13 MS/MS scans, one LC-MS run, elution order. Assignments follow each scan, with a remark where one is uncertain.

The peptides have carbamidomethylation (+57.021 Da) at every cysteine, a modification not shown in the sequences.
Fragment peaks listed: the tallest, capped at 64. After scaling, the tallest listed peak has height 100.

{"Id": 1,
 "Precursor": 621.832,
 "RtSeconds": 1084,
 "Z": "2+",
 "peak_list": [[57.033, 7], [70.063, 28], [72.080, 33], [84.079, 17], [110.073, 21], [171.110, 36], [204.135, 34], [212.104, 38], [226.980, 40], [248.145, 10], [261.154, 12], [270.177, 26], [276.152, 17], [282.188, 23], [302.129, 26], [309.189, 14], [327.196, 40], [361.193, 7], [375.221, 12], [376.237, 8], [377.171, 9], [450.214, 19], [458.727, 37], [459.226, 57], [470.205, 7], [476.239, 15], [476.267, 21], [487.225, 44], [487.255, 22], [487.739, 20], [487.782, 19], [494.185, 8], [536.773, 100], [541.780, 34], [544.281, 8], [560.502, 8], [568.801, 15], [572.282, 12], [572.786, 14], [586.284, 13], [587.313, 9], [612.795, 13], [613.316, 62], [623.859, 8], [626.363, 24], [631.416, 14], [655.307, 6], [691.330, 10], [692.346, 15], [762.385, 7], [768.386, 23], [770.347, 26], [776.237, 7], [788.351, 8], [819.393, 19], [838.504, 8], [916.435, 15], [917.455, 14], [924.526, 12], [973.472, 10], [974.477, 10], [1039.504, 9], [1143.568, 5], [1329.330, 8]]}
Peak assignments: 204.135 is y2, 691.330 is y6, 762.385 is y7, 819.393 is y8, 916.435 is y9, 458.727 is y9++, 973.472 is y10, 536.773 is y11++, 1143.568 is y12, 572.282 is y12++, 171.110 is b2, 270.177 is b3, 768.386 is b9, 1039.504 is b11, 302.129 is y3-NH3, 450.214 is y9-NH3++, 309.189 is b4-H2O, 613.316 is prec-NH3++, 212.104 is GPG internal, 70.063 is immonium P, 72.080 is immonium V, 84.079 is immonium K-NH3, 572.786 is y12++ iso1, 974.477 is y10 iso1
Sequence: VAVGPGATDRDGK - 90%
Monoisotopic mass: 1241.6364 Da

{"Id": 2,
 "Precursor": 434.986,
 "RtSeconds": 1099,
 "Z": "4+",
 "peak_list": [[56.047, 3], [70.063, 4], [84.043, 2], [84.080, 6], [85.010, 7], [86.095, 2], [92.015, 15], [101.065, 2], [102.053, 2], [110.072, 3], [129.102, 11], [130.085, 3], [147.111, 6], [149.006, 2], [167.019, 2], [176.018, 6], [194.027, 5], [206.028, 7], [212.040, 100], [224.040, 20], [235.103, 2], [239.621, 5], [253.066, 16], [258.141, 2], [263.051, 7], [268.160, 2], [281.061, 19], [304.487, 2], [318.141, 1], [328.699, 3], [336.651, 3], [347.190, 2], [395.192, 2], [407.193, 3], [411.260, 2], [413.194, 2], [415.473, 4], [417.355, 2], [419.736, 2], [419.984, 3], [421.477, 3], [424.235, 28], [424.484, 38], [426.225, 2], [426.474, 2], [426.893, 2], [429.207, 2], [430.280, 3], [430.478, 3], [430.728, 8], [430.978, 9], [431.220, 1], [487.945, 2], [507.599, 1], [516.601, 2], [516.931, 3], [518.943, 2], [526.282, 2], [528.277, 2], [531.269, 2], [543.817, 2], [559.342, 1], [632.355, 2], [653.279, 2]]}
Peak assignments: no ion series assigned
Sequence: none found

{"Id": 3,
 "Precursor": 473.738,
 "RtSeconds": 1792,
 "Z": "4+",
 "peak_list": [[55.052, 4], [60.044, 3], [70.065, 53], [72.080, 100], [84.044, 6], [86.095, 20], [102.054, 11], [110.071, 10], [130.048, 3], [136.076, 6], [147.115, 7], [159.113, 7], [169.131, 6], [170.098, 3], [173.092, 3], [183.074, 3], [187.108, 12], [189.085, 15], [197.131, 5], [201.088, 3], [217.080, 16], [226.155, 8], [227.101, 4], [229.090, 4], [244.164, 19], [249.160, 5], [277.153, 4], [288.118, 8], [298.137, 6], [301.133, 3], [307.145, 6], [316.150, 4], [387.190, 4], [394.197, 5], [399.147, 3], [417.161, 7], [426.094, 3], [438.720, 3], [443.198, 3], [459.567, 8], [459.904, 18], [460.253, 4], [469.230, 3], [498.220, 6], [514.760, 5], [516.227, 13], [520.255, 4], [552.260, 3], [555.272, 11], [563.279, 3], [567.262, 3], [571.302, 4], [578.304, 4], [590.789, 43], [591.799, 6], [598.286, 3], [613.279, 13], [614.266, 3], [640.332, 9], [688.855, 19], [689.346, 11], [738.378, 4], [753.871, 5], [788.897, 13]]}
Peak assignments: 147.115 is y1, 244.164 is y2, 738.378 is y6, 555.272 is y9++, 590.789 is y10++, 394.197 is y10+++, 640.332 is y11++, 688.855 is y12++, 459.567 is y12+++, 788.897 is y14++, 598.286 is y16+++, 187.108 is b2, 316.150 is b3, 387.190 is b4, 516.227 is b5, 613.279 is b6, 226.155 is y2-H2O, 298.137 is b3-H2O, 498.220 is b5-H2O, 159.113 is a2, 469.230 is prec-H2O++++, 173.092 is EA-CO internal, 183.074 is EA-H2O internal, 189.085 is SE-CO internal, 201.088 is EA internal, 217.080 is SE internal, 227.101 is Q[Deamidated]P internal, 288.118 is SEA internal, 417.161 is SEAQ[Deamidated] internal, 60.044 is immonium S, 70.065 is immonium P, 72.080 is immonium V, 84.044 is immonium E-H2O, 102.054 is immonium E, 110.071 is immonium H, 136.076 is immonium Y
Sequence: VSEAQ[Deamidated]PVAAYHHVEEPK - 90%; else VSEAQPVAAYHHVEEPK picked at isotope +1 - 5%
Monoisotopic mass: 1890.9112 Da

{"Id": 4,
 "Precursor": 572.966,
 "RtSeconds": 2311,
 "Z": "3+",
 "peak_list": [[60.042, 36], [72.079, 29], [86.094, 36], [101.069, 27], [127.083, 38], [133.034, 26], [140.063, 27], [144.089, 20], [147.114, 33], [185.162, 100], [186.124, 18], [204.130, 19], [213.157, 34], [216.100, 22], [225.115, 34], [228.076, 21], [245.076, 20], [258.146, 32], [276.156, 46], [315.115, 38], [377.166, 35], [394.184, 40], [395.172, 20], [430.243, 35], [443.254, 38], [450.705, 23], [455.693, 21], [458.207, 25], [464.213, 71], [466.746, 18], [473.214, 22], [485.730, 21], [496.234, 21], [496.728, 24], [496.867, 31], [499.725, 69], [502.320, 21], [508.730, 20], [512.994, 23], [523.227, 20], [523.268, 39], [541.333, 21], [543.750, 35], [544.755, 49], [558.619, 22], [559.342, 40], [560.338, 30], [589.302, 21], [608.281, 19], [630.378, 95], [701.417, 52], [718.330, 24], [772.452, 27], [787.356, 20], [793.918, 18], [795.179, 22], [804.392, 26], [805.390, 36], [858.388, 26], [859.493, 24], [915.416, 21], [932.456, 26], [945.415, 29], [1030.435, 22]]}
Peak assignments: 147.114 is y1, 276.156 is y2, 502.320 is y4, 559.342 is y5, 630.378 is y6, 701.417 is y7, 772.452 is y8, 859.493 is y9, 430.243 is y9++, 523.268 is y11++, 787.356 is b6, 394.184 is b6++, 858.388 is b7, 945.415 is b8, 473.214 is b8++, 508.730 is b9++, 608.281 is b12++, 258.146 is y2-H2O, 541.333 is y5-H2O, 464.213 is b8-H2O++, 499.725 is b9-H2O++, 86.094 is immonium L/I
Sequence: K[Carbamyl]EENKDASAAAGLLEK - 45%; else KEENK[Carbamyl]DASAAAGLLEK - 25%; else [Carbamyl]-KEENKDASAAAGLLEK - 15%

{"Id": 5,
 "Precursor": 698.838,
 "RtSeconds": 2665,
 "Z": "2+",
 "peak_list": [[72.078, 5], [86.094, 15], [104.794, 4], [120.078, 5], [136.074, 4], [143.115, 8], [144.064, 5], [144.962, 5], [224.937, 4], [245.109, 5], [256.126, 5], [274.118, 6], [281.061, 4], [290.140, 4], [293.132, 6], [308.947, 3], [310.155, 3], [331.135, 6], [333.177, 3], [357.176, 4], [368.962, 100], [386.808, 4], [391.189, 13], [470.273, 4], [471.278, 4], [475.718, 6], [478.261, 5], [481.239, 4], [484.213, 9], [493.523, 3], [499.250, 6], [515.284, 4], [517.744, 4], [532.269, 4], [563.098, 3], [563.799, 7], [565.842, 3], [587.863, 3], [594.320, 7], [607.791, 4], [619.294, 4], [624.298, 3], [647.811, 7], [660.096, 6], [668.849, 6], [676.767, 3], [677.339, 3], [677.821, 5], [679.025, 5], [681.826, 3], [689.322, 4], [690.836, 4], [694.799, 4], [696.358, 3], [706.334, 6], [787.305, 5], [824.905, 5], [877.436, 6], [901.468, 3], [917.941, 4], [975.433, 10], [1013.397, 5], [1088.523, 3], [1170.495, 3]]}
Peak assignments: 290.140 is y2, 391.189 is y3, 619.294 is y5, 706.334 is y6, 877.436 is y7, 689.322 is y6-NH3, 975.433 is y8-NH3, 1088.523 is y9-NH3, 274.118 is b3-H2O, 72.078 is immonium V, 86.094 is immonium L/I, 120.078 is immonium F
Sequence: GSFLDK[Carbamyl]SEVTDR - 40%

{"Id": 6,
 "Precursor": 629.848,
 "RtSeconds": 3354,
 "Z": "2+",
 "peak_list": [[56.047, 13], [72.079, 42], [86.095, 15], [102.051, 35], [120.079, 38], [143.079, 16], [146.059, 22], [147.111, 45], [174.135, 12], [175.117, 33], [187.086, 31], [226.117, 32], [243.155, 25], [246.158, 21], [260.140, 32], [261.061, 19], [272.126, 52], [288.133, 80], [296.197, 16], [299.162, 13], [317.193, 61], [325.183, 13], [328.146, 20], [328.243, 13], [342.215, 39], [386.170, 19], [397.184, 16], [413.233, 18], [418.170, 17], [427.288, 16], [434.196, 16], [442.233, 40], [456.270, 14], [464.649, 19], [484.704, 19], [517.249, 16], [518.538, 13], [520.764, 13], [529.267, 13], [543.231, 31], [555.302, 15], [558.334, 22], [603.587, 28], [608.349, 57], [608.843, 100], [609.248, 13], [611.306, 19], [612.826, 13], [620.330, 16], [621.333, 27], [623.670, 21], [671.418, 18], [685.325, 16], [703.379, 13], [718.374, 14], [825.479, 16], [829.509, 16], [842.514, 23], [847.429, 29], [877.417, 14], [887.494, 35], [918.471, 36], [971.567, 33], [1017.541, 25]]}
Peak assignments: 175.117 is y1, 246.158 is y2, 317.193 is y3, 558.334 is y5, 671.418 is y6, 842.514 is y7, 971.567 is y8, 288.133 is b2, 825.479 is y7-NH3, 260.140 is a2, 621.333 is prec-NH3++, 86.095 is immonium L/I
Sequence: TWEK[Carbamyl]LQLAAR - 90%
Monoisotopic mass: 1257.6830 Da

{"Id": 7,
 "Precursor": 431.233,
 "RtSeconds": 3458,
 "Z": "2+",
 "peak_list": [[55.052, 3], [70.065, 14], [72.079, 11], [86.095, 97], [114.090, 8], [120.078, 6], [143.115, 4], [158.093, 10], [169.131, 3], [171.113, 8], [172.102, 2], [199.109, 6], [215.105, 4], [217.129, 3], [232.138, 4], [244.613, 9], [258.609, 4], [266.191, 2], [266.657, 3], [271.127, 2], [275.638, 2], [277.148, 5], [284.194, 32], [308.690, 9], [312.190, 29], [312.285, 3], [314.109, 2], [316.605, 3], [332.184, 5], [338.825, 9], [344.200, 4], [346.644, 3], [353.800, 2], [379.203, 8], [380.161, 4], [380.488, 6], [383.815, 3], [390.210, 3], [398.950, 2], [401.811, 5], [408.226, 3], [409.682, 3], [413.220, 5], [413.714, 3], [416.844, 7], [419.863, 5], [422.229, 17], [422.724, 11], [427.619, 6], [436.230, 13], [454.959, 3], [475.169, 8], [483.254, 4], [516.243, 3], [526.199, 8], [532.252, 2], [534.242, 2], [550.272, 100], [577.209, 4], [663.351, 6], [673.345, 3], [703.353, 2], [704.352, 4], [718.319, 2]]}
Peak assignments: 232.138 is y2, 379.203 is y3, 436.230 is y4, 550.272 is y5, 275.638 is y5++, 663.351 is y6, 332.184 is y6++, 199.109 is b2, 312.190 is b3, 483.254 is b5, 158.093 is y1-NH3, 703.353 is y7-NH3, 408.226 is b4-H2O, 114.090 is a1, 171.113 is a2, 284.194 is a3, 422.229 is prec-H2O++, 422.724 is prec-NH3++, 86.095 is immonium L/I, 120.078 is immonium F
Sequence: [Formyl]-IGINGFGR - 90%
Monoisotopic mass: 860.4505 Da

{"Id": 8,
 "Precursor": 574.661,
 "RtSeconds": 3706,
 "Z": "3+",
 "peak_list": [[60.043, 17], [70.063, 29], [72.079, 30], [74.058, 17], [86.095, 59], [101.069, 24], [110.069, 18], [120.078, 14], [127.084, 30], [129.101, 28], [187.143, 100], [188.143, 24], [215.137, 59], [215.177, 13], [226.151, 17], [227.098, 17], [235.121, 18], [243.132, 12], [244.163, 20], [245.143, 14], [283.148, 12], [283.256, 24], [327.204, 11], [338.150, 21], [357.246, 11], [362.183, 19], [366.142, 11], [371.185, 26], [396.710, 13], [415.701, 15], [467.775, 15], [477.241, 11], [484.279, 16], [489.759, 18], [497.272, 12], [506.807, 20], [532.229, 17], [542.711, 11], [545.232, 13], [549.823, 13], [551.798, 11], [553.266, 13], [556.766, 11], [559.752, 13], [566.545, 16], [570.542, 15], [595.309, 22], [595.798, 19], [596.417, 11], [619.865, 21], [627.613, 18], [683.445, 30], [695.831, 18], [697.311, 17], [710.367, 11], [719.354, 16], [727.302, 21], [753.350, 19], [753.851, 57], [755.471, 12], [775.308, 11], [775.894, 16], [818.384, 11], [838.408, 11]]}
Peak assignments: 244.163 is y2, 357.246 is y3, 683.445 is y7, 506.807 is y10++, 619.865 is y12++, 243.132 is b2, 371.185 is b3, 484.279 is b4, 710.367 is b6, 129.101 is y1-H2O, 215.137 is a2, 60.043 is immonium S, 70.063 is immonium P, 72.079 is immonium V, 86.095 is immonium L/I, 101.069 is immonium Q
Sequence: LEQLPEK[Carbamyl]SAGGVLLPK - 40%

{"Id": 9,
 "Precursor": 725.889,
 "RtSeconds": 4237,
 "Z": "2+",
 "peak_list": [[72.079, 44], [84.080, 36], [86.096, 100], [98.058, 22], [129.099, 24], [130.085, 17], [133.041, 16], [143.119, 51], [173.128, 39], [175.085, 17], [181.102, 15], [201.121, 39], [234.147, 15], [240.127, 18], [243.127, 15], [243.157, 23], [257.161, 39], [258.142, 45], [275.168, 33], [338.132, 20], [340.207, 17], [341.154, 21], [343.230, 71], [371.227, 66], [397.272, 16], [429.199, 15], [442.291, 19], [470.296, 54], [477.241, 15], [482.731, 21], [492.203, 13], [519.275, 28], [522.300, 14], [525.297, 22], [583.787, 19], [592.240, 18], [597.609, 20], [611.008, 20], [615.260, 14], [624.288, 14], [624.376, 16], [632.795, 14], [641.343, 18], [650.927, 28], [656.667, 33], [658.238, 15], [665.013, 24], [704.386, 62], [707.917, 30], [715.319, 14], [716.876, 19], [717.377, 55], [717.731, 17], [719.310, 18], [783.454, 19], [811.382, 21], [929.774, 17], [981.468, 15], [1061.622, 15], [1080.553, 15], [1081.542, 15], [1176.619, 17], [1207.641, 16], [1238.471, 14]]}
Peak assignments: 275.168 is y2, 624.288 is y5, 981.468 is y7, 1080.553 is y8, 201.121 is b2, 258.142 is b3, 371.227 is b4, 470.296 is b5, 1176.619 is b10, 130.085 is y1-NH3, 482.731 is y7-NH3++, 240.127 is b3-H2O, 624.376 is b6-NH3, 173.128 is a2, 343.230 is a4, 716.876 is prec-H2O++, 717.377 is prec-NH3++, 72.079 is immonium V, 84.080 is immonium K-NH3, 86.096 is immonium L/I
Sequence: VTGIVK[Carbamyl]WFSDQK - 90%
Monoisotopic mass: 1449.7616 Da

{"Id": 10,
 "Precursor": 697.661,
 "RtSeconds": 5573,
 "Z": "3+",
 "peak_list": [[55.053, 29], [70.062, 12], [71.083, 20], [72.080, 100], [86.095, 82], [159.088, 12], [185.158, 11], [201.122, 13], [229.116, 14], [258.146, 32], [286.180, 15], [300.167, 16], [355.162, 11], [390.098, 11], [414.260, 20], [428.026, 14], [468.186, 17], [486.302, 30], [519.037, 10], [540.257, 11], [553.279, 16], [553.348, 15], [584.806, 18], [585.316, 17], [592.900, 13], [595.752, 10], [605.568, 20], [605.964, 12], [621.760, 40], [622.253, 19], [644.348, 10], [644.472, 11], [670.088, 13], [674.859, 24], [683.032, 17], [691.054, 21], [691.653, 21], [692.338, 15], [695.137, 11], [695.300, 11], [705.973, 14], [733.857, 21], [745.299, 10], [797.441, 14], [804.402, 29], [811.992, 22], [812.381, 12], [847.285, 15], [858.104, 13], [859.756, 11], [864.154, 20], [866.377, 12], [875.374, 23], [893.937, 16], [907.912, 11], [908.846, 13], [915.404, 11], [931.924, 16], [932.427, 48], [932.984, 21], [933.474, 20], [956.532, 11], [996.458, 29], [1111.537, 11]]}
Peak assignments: no ion series assigned
Sequence: no peptide assigned

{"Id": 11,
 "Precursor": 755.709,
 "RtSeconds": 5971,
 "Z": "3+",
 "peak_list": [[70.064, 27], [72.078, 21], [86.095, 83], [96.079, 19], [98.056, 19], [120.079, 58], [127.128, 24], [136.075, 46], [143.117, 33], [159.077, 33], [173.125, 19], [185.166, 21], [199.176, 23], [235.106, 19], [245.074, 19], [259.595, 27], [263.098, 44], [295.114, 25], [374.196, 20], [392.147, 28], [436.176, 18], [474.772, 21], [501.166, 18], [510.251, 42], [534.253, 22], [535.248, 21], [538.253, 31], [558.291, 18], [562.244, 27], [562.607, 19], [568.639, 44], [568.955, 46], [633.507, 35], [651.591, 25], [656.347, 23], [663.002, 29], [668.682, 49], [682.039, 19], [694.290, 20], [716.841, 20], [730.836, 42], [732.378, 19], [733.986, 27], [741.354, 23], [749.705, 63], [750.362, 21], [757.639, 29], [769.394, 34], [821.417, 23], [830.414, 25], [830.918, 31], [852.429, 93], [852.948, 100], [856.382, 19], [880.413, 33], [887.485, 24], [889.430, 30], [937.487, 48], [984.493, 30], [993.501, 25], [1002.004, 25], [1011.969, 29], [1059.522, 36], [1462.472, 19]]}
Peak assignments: no ion series assigned
Sequence: unidentified

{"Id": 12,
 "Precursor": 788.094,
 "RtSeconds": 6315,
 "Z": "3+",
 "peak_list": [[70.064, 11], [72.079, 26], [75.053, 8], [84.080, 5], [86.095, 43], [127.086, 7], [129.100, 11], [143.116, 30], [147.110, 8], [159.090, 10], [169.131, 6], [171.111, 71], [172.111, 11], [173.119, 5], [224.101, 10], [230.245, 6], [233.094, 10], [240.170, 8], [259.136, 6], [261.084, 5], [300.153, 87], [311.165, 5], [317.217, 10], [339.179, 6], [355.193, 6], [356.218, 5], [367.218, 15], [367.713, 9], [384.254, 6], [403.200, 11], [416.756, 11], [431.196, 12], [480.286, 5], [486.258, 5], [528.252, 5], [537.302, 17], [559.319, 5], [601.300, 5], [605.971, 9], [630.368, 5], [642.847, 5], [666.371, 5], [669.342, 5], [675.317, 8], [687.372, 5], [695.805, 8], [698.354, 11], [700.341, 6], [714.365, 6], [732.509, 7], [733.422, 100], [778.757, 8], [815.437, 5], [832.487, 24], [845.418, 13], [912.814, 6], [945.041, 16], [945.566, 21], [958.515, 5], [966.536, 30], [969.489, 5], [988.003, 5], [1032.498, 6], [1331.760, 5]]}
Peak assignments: 147.110 is y1, 317.217 is y3, 480.286 is y4, 537.302 is y5, 733.422 is y7, 367.218 is y7++, 832.487 is y8, 416.756 is y8++, 945.566 is y9, 1331.760 is y13, 966.536 is y18++, 171.111 is b2, 300.153 is b3, 431.196 is b4, 528.252 is b5, 698.354 is b7, 845.418 is b8, 815.437 is b15++, 700.341 is b13-H2O++, 143.116 is a2, 403.200 is a4, 70.064 is immonium P, 72.079 is immonium V, 84.080 is immonium K-NH3, 86.095 is immonium L/I, 159.090 is immonium W
Sequence: AVEMPGLFWGASK[Carbamyl]LVPVGYGIK - 90%
Monoisotopic mass: 2361.2555 Da

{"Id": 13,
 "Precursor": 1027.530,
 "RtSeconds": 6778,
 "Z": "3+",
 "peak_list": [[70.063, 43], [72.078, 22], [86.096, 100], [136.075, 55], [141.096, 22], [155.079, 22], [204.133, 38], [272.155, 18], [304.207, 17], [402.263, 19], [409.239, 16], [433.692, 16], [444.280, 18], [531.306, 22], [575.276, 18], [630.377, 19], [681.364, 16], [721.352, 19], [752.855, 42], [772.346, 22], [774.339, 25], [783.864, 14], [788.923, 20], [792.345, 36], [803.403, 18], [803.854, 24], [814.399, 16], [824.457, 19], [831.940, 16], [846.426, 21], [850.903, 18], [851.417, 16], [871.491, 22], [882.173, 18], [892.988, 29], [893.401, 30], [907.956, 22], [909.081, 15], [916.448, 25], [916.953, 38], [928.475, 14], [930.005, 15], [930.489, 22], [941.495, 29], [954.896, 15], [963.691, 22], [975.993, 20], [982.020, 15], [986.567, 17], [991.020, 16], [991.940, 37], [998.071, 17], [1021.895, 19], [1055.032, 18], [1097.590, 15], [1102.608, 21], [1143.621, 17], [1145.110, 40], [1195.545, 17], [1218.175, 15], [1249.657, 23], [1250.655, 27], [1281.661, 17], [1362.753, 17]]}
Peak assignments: no ion series assigned
Sequence: unassigned

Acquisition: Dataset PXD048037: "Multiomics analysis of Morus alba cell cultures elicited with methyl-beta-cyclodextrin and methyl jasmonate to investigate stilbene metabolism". The sample derives from Morus alba. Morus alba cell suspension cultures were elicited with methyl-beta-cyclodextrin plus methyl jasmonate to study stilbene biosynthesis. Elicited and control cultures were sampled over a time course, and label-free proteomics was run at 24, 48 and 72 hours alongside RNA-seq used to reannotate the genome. Sample details: material: suspension culture cells; extract: total protein, phenol extraction, tryptic digest. Enzyme: trypsin. Instrument and fragmentation method: 6550 iFunnel Q-TOF LC/MS, CID.